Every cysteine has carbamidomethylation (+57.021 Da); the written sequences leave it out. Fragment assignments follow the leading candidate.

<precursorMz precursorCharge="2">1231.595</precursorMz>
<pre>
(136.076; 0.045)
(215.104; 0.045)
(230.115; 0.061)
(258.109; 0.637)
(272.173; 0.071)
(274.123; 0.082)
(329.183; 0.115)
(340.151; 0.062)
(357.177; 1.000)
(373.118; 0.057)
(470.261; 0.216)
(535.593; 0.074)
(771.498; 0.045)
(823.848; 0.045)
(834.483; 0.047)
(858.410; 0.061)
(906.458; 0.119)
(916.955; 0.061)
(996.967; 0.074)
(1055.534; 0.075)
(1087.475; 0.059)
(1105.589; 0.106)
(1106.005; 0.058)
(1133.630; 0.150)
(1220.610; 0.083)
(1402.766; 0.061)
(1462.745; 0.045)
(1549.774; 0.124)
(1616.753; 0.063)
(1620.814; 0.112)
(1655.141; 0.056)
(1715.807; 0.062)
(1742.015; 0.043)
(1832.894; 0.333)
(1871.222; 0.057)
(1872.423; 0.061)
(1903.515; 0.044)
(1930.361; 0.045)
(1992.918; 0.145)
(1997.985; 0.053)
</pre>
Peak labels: 136.076 imm. Y; 215.104 internal DV; 230.115 a2; 258.109 b2; 274.123 internal IC; 329.183 a3; 357.177 b3; 373.118 internal CPD; 470.261 b4; 906.458 y8; 916.955 y17^2+; 996.967 y18^2+; 1105.589 y10; 1220.610 y11; 1462.745 y13; 1549.774 y14; 1620.814 y15; 1832.894 y17; 1992.918 y18
Candidate peptides: {"[+43.0058]-DVVICPDASLEDAKKEGPYDVV": "90%"}
Mods: carbamylation on the N-terminus
Elemental formula: C106H168N26O39S
Explained intensity: 73%
Bonds covered: 10 of 21

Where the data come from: Species sampled: Homo sapiens. The sample: clinical group: histologically normal; time: adult; material: natural killer cells; extract: basic reversed-phase peptide fractionation; method: basic reversed-phase fractionation, LTQ Orbitrap Elite; fraction: 20. Dissociation method: HCD.